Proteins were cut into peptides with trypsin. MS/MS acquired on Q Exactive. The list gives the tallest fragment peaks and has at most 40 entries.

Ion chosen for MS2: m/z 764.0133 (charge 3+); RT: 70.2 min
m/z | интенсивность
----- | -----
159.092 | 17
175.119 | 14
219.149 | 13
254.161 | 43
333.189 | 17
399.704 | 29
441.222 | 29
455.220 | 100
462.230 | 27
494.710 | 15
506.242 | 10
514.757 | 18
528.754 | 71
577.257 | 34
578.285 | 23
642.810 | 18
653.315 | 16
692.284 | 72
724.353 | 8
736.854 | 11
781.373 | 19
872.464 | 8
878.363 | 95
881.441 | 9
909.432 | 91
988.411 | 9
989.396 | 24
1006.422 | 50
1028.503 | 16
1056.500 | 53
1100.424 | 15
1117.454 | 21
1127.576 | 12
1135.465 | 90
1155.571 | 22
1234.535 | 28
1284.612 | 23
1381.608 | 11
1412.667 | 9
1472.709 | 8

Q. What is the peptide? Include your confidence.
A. RPHFDAGQFVEQWDDESAR (confidence 99%)

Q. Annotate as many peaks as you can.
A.
175.119	y1
333.189	y3
462.230	y4
577.257	y5
692.284	y6
878.363	y7
1006.422	y8
1135.465	y9
1234.535	y10
1381.608	y11
254.161	b2
653.315	b5
724.353	b6
781.373	b7
909.432	b8
455.220	b8++
1056.500	b9
528.754	b9++
1155.571	b10
578.285	b10++
1284.612	b11
642.810	b11++
1412.667	b12
988.411	y8-H2O
989.396	y8-NH3
494.710	y8-H2O++
1117.454	y9-H2O
881.441	a8
1028.503	a9
1127.576	a10
159.092	imm. W

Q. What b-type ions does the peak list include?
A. b2, b5, b6, b7, b8, b9, b10, b11 and b12.

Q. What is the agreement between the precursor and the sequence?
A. That is an error of -0.8 ppm, since the calculated m/z is 764.0139.

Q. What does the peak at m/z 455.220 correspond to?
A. m/z 455.220 is b8++: the first 8 residues (RPHFDAGQ), charge 2+.